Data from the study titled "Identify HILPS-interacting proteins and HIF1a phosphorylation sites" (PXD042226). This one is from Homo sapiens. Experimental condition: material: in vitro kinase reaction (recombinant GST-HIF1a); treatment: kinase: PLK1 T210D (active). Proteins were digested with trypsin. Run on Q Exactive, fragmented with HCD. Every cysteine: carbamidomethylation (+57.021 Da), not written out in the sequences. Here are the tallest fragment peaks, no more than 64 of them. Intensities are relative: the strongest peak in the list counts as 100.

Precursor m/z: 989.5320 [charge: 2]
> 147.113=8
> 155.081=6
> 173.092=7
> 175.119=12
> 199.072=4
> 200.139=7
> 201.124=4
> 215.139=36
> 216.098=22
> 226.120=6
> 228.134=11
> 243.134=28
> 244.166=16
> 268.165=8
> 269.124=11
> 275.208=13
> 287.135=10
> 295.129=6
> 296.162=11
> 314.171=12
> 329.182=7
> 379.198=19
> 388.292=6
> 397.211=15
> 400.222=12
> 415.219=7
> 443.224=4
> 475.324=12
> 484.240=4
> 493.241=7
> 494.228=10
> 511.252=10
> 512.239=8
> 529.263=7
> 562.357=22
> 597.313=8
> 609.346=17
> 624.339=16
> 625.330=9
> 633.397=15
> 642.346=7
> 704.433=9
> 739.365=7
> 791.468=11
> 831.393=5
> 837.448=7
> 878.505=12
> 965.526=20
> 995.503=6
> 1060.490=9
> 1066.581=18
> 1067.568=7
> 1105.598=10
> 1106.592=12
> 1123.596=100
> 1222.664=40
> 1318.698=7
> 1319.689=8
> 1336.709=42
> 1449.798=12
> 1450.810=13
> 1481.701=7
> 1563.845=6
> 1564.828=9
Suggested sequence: ELATNLNVGTSSSAASSLKK
Est. probability: 0.99
Elemental formula: C82H144N24O32; Calculated mass: 1977.0378 Da; Share of listed intensity explained: 76%; Cleavages seen: 17 of 19; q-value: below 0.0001; Neutral mass: 1977.049 Da; Residues the ladder does not order: E1-L2
Ions assigned:
  147.11 y1
  155.08 int(AT-H2O)
  173.09 int(AT)
  200.14 int(NL-CO)
  201.12 int(SL)
  215.14 a2
  216.10 int(TN)
  228.13 int(NL)
  243.13 b2
  269.12 int(ATN-H2O)
  275.21 y2
  287.14 int(ATN)
  296.16 b3-H2O
  314.17 b3
  329.18 int(TNL)
  388.29 y3
  397.21 b4-H2O
  400.22 int(LATN)
  415.22 b4
  443.22 int(TNLN)
  475.32 y4
  511.25 b5-H2O
  512.24 b5-NH3
  529.26 b5
  562.36 y5
  624.34 b6-H2O
  633.40 y6
  642.35 b6
  704.43 y7
  739.37 b7-NH3
  791.47 y8
  837.45 b8-H2O
  965.53 y10
  1066.58 y11
  1123.60 y12
  1222.66 y13
  1318.70 y14-H2O
  1319.69 y14-NH3
  1336.71 y14
  1449.80 y15
  1450.81 y15 isotope
  1563.85 y16